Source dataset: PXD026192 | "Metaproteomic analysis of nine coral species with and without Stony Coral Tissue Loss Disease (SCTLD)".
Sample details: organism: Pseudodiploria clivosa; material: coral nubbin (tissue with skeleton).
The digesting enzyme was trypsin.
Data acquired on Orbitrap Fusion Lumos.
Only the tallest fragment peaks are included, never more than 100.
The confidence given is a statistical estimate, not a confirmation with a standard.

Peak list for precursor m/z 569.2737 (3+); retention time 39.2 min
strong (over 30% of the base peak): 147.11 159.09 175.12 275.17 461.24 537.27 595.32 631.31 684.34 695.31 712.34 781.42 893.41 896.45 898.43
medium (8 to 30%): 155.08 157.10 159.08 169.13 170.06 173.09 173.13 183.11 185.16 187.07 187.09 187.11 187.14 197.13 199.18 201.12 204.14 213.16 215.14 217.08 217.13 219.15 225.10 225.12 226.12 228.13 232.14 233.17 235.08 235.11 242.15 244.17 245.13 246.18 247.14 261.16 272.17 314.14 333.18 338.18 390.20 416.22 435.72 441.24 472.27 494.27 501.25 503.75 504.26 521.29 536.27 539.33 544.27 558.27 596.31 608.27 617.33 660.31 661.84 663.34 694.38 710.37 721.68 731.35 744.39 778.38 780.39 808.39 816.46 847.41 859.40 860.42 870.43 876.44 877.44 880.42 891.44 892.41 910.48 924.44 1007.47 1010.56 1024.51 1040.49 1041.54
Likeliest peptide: LSHYGPGWLSM[+15.9949]AN[+0.9840]AGK 0.99
Formula: C76H112N20O23S
Calculated monoisotopic mass: 1704.7930 Da
Precursor mass error: +3.7 ppm
Bond coverage: 13 of 15
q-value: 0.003
Observed mass: 1704.799 Da
Peak annotations:
147.11  y1
204.14  y2
275.17  y3
390.20  y4
461.24  y5
608.27  y6
695.31  y7
808.39  y8
201.12  b2
338.18  b3
501.25  b4
558.27  b5
712.34  b7
898.43  b8
187.11  y2-NH3
187.09  y4-NH3++
544.27  y6-CH4SO
631.31  y7-CH4SO
744.39  y8-CH4SO
183.11  b2-H2O
880.42  b8-H2O
173.13  a2
870.43  a8
159.09  imm W